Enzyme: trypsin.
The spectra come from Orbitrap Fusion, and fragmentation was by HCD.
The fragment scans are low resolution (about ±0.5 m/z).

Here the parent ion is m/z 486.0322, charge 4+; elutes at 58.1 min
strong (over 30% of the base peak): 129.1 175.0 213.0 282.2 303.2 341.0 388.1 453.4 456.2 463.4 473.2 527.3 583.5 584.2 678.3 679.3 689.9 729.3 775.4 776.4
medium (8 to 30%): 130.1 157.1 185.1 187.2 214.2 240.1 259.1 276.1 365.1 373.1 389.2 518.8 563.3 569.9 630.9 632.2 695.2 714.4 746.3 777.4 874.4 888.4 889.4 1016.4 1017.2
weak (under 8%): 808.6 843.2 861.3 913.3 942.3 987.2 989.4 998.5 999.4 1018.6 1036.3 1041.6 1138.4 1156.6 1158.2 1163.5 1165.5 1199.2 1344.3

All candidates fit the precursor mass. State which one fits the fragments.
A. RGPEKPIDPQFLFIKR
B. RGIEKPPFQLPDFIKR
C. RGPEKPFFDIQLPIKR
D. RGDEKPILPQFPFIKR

B
How many b and y ions match? 10 for A, 24 for B, 3 for C and 7 for D.

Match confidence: very strong, 99%
Fragment assignments: a(1) = 129.1, y(6) = 775.4, b(5) = 584.2, y(11)+++ = 453.4, y(4)++ = 282.2, b(8)++ = 463.4, b(4) = 456.2, y(1) = 175.0, b(12)++ = 689.9, b(9)++ = 527.3, y(11)++ = 679.3, b(6)++ = 341.0, y(2) = 303.2, y(6) isotope = 776.4, y(5) = 678.3, y(4) = 563.3, b(11)++ = 632.2, y(7) = 888.4, y(10)++ = 630.9, y(1)-H2O = 157.1, y(8) = 1016.4, y(8) isotope = 1017.2, y(7) isotope = 889.4, y(9) = 1163.5, y(8)-H2O = 998.5